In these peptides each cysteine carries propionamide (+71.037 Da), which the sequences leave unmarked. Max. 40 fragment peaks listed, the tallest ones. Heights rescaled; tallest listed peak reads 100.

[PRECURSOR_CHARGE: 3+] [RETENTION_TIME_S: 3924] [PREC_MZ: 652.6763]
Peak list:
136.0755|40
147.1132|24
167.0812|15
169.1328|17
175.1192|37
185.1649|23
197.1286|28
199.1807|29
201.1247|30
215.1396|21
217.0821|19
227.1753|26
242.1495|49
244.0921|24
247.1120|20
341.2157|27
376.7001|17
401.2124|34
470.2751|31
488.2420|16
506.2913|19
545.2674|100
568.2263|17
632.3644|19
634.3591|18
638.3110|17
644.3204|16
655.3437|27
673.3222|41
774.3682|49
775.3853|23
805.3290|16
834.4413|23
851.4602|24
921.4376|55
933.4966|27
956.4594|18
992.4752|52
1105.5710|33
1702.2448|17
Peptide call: LQVANEPVLAFTQGSPER - 99%
Molecular formula: C86H138N24O28; Calculated monoisotopic mass: 1955.0112 Da; From protein: Delta-1-pyrroline-5-carboxylate dehydrogenase, mitochondrial (ALDH4A1, A7YWE4); Protein positions: 30-47; Taxon: Bos taurus; Neutral mass: 1955.007 Da
Assignments: 169.1328: internal-PV-CO, 175.1192: y1, 197.1286: internal-PV, 242.1495: b2, 244.0921: internal-NE, 341.2157: b3, 401.2124: y3, 488.2420: y4, 545.2674: y5, 638.3110: b6-NH3, 655.3437: b6, 673.3222: y6, 774.3682: y7, 834.4413: b8-NH3, 851.4602: b8, 921.4376: y8, 992.4752: y9, 1105.5710: y10

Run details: The sample was obtained from Bos taurus. The study asks why Holstein dairy cows with high milk urea concentrations have lower renal clearance of urea, uric acid and creatinine. It compares renal clearance and the kidney cortex and medulla proteome of 9 high-milk-urea cows with 9 low-milk-urea cows kept on the same diet. Peptides were produced with trypsin as the protease. The peptides were measured on Q Exactive HF.